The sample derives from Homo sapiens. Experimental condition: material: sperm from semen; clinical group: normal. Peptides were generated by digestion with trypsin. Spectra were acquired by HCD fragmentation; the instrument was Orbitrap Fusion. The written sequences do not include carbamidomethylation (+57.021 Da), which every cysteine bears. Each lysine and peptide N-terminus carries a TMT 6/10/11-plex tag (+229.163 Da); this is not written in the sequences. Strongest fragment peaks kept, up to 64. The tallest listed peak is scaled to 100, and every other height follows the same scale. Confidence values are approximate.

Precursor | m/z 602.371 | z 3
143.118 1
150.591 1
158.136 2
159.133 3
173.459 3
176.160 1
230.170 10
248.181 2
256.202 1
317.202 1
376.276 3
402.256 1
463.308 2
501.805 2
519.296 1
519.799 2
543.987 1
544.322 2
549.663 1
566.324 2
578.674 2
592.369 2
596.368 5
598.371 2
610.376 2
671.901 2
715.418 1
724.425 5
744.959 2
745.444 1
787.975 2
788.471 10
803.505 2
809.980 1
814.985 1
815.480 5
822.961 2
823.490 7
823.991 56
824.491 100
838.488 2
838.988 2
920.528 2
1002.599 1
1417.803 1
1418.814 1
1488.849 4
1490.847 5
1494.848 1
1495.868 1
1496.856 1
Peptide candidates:
1) SKEGLLDVEK - 0.90
Modifications: only the fixed ones
Elemental formula: C72[13C]12H144N15[15N]3O24
Matched intensity: 13%
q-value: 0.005
From protein: Guanylate cyclase soluble subunit beta-1 (GUCY1B1, Q02153)
Residues: 280-289
Taxon: Homo sapiens
Order taken from the database: G4-E9
Fragment ions:
230.170	cleaved tag
317.202	b1
376.276	y1
402.256	b3(2+)
501.805	y7(2+)
566.324	y8(2+)
596.368	precursor-H2O(3+)
715.418	b9(2+)
744.959	y9(2+)
803.505	b3
815.480	y5-NH3
1002.599	y7